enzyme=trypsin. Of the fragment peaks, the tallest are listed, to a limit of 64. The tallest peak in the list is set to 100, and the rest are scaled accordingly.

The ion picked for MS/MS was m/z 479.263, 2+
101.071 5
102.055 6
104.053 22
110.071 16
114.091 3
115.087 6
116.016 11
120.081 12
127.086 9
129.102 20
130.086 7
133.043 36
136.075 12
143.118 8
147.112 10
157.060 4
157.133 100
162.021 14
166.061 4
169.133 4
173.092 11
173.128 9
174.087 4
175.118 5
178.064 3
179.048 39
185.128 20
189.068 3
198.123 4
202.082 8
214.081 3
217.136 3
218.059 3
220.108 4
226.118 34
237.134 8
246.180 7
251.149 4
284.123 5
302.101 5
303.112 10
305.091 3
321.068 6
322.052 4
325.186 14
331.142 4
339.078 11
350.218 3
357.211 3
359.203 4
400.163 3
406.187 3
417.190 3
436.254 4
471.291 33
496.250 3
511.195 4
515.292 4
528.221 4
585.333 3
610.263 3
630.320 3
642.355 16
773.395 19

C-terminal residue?
Lysine, K.

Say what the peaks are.
101.071 -> imm. Q; 104.053 -> imm. M; 129.102 -> y1-H2O; 130.086 -> y1-NH3; 147.112 -> y1; 157.133 -> a2; 185.128 -> b2; 246.180 -> y2; 303.112 -> int(MGN); 325.186 -> int(PQV); 357.211 -> y3-NH3; 400.163 -> int(MGNP); 471.291 -> y4; 585.333 -> y5; 642.355 -> y6; 773.395 -> y7

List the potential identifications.
1) AIMGNPQVK, 99%

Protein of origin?
Hemoglobin subunit beta-2 (P11517), residues 54 to 62 (not unique: other genes encoding it, 3).

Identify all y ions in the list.
y1, y2, y4, y5, y6 and y7.